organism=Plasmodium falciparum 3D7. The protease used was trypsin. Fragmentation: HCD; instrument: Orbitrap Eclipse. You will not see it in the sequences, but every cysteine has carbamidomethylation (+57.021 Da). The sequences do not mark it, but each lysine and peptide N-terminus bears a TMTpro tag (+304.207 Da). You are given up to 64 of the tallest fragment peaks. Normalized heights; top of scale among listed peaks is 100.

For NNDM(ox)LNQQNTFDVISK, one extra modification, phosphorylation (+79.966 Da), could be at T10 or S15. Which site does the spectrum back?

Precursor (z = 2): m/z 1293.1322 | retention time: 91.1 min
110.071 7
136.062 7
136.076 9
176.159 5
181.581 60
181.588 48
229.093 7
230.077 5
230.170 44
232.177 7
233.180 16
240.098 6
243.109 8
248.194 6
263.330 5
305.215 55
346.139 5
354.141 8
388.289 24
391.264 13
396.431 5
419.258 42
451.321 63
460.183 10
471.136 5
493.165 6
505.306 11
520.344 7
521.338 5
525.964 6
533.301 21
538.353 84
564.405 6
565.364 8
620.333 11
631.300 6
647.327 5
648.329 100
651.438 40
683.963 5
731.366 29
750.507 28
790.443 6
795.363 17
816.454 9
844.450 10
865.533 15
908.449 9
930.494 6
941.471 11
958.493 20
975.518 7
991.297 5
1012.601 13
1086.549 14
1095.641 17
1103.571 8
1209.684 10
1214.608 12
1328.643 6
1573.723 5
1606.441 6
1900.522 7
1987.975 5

The location is T10: NNDM(ox)LNQQNT(ph)FDVISK. T10, not S15, is consistent with y2 at 538.353, y3 at 651.438 and y4 at 750.507.

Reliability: 0.99
Fragment matches: 230.077 -> ND internal, 243.109 -> NQ internal, 305.215 -> cleaved tag, 391.264 -> a1, 419.258 -> b1, 451.321 -> y1, 505.306 -> a2, 520.344 -> y2-H2O, 533.301 -> b2, 538.353 -> y2, 620.333 -> a3, 631.300 -> b3-NH3, 648.329 -> b3, 651.438 -> y3, 731.366 -> b4-CH4SO, 750.507 -> y4, 795.363 -> b4, 844.450 -> b5-CH4SO, 865.533 -> y5, 908.449 -> b5, 958.493 -> b6-CH4SO, 1012.601 -> y6, 1086.549 -> b7-CH4SO, 1095.641 -> y7-H3PO4, 1209.684 -> y8-H3PO4, 1214.608 -> b8-CH4SO